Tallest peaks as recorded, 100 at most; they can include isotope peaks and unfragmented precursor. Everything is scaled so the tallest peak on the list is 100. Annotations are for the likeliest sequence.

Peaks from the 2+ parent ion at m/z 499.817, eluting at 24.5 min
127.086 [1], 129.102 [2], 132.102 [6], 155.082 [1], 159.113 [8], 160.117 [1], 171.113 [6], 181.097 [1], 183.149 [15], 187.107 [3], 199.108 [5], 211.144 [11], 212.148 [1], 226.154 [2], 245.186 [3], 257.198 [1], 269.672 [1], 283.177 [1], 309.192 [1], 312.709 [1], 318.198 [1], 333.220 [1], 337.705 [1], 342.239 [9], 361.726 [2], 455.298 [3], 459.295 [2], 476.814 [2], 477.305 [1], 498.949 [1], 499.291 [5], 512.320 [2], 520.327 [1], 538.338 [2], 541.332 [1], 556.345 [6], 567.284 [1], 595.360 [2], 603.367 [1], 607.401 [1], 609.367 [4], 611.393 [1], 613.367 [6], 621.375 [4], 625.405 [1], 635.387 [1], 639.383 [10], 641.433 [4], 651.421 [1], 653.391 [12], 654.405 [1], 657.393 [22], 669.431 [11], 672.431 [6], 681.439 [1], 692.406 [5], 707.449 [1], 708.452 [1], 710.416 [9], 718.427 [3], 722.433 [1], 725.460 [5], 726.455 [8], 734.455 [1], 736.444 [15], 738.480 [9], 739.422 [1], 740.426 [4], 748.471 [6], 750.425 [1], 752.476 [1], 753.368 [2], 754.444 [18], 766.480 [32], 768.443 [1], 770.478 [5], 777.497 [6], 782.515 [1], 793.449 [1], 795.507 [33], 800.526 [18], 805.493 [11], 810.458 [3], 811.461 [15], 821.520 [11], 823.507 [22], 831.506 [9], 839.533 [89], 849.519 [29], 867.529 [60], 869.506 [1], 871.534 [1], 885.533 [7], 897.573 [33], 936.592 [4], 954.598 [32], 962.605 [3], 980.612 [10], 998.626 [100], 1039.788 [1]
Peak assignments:
132.102 y1
171.113 a2
181.097 b2-H2O
199.108 b2
245.186 y2
269.672 b5-H2O^2
309.192 b3-H2O
342.239 y3
455.298 b4
459.295 int. KKTT
538.338 b5-H2O
556.345 b5
639.383 b6-H2O
657.393 b6
672.431 y6
726.455 a7
754.444 b7
782.515 y7-H2O
800.526 y7
839.533 a8
849.519 b8-H2O
867.529 b8
897.573 y8
998.626 prec
Top candidate: TPKKTTPIL
Posterior probability: 99%
Runners-up: n/a
Modified residues: none
Monoisotopic mass: 997.6172 Da
Explained intensity: 53%
Bonds covered: 8 of 8
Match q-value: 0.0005
Protein match: Condensin complex subunit 1 (NCAPD2, Q15021)
Protein positions: 1384-1392
Observed mass: 997.619 Da
Residues whose order the peaks leave open: none

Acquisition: This one is from Homo sapiens. Recorded for this sample: strain: C1R.B*07:02; material: B-lymphoblastoid cells; genotype: transfected with HLA-B*07:02; treatment: uninfected; extract: HLA class I peptides immunopurified with W6/32 antibody; fraction: pool 3. A protease was not used on the sample before the peptides were measured. The peptides were measured on Q Exactive.